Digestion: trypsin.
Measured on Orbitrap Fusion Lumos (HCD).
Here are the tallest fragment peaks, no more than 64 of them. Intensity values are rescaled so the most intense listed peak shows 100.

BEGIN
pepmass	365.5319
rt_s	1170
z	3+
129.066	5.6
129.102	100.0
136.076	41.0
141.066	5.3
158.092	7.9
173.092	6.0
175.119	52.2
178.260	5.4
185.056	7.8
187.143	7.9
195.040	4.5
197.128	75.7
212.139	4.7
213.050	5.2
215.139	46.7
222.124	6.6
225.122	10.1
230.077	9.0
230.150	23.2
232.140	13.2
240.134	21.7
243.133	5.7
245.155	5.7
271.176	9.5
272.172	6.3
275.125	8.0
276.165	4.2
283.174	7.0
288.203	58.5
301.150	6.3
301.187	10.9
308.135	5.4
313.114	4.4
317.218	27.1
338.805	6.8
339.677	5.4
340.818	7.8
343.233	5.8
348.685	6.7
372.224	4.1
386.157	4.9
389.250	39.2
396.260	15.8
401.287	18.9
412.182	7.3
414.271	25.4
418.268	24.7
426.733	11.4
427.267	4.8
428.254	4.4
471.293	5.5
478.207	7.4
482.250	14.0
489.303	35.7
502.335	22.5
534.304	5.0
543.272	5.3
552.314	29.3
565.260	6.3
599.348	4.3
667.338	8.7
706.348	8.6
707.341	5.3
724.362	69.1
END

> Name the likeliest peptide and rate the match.
LEKGDYTIR
Estimated confidence: 99%
Competing matches: nothing close

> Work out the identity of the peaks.
ion	m/z
y(6)	724.36
y(2)	288.20
y(1)	175.12
a(2)	215.14
imm Y	136.08
y(3)	389.25
y(4)	552.31
y(8)-H2O++	482.25
y(7)++	426.73
b(2)-H2O	225.12
y(2)-NH3	271.18
y(5)	667.34
y(1)-NH3	158.09
internal KGD	301.15
a(3)	343.23
b(2)	243.13
b(5)	543.27
y(6)-NH3	707.34
y(4)-H2O	534.30
b(4)	428.25
y(3)-NH3	372.22

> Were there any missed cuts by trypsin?
Count: 1. Location: after K3.

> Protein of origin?
Tripeptidyl-peptidase 2 (Tpp2, Q64514), residues 881 to 889.